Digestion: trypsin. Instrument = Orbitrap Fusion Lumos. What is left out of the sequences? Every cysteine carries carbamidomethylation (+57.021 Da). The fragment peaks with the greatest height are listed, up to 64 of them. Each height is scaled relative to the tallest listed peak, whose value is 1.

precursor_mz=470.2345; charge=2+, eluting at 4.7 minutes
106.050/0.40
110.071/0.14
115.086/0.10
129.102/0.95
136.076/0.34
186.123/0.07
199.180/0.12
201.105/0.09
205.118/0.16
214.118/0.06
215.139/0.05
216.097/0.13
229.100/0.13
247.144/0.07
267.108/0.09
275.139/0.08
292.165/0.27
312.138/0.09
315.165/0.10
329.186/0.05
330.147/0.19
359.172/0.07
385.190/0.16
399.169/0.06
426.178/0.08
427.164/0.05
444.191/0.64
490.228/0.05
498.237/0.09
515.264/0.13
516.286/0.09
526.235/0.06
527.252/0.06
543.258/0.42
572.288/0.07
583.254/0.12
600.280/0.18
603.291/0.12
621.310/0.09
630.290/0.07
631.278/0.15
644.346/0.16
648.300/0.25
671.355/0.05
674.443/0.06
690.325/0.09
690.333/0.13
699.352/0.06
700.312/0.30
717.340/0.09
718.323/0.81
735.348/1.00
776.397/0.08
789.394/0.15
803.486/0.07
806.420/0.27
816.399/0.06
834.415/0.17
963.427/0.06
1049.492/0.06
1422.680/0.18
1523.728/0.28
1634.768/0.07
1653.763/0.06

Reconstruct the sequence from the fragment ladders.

In neutral form, the 2+ precursor at m/z 470.2345 has a mass of 938.454 Da.

y ions read from the C-terminal end; the starting point is water plus a proton (19.018):
y1 106.050: +87.032 = S
y2 205.118: +99.068 = V
y(n) 648.300: +443.182 = a gap that this step does not resolve
y(n) 776.397: +128.097 = K
Interval from the last y ion to the full peptide (MH+): 163.06 = Y

b ions read from the N-terminal end; the starting point is a proton (1.007):
b2 292.165: +291.158 = possibly K + Y
b(n) 621.310: +329.145 = a gap that this step does not resolve
b(n) 735.348: +114.038 = N
b(n) 834.415: +99.067 = V
MH+ - H2O - last b ion: 87.04 = S

Together the steps give YK<gap 329.145>NVS, with each open stretch written as its mass.

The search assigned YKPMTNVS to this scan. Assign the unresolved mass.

Gap 329.145 -> PMT (329.141)
Peptide mass: 938.453 Da (calculated).

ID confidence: 98%
Annotated peaks: 106.050 (y_1); 136.076 (immonium Y); 205.118 (y_2); 275.139 (b_2-NH3); 292.165 (b_2); 312.138 (internal PMT-H2O); 315.165 (internal TNV); 330.147 (internal PMT); 359.172 (b_6-H2O^2); 444.191 (internal PMTN); 543.258 (internal PMTNV); 603.291 (b_5-H2O); 621.310 (b_5); 630.290 (y_6-H2O); 631.278 (y_6-NH3); 648.300 (y_6); 717.340 (b_6-H2O); 718.323 (b_6-NH3); 735.348 (b_6); 776.397 (y_7); 806.420 (a_7); 816.399 (b_7-H2O); 834.415 (b_7)